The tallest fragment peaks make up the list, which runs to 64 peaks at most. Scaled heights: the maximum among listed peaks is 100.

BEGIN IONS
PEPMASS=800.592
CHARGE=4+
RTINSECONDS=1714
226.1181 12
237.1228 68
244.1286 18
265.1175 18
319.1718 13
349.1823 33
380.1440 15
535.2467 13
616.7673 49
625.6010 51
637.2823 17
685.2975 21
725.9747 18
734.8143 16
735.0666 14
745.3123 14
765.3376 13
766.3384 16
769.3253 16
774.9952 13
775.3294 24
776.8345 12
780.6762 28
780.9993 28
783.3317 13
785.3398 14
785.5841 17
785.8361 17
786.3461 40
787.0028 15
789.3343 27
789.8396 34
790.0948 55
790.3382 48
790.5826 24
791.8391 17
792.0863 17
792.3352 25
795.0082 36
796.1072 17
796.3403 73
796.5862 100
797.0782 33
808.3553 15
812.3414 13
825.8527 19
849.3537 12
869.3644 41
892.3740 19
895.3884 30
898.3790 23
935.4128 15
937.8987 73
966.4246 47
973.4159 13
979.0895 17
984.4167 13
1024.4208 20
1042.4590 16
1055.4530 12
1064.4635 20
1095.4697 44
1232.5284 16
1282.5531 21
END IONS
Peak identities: y(3) (349.18); y(5) (535.25); y(7) (808.36); y(8) (895.39); y(9) (966.42); y(10) (1095.47); y(11) (1232.53); y(11)^2+ (616.77); y(12)^2+ (685.30); y(15)^2+ (825.85); y(16)^2+ (869.36); y(17)^2+ (937.90); y(17)^3+ (625.60); y(20)^3+ (725.97); y(22)^3+ (783.33); y(23)^3+ (812.34); y(27)^3+ (979.09); b(2) (265.12); b(3) (380.14); b(5) (637.28); b(6) (765.34); b(9) (1024.42); b(14)^2+ (775.33); b(18)^2+ (984.42); b(20)^3+ (745.31); b(8)-NH3 (892.37); a(2) (237.12); p-NH3^4+ (796.34); DK internal (244.13); p-NH3^4+ 13C (796.59)
Match: TYDKEQSGDGSR(+0.98)HSGSHHHEASSWADSSR
Match probability: 90%
PTMs: citrullination on R12 | Calculated monoisotopic mass: 3198.3372 Da | Intensity explained: 56% | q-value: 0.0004 | Taxon: Homo sapiens | Measured neutral mass: 3198.339 Da | Order not shown by the fragments: T1-Y2, K4-E5, G8-D9, G10-R12, G15-H17, S23-W24, A25-D26, S27-R29

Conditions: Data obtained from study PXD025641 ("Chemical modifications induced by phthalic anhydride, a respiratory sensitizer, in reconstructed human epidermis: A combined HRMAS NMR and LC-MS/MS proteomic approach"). Biological source: Homo sapiens. enzyme=trypsin. Instrument for these spectra: Q Exactive HF.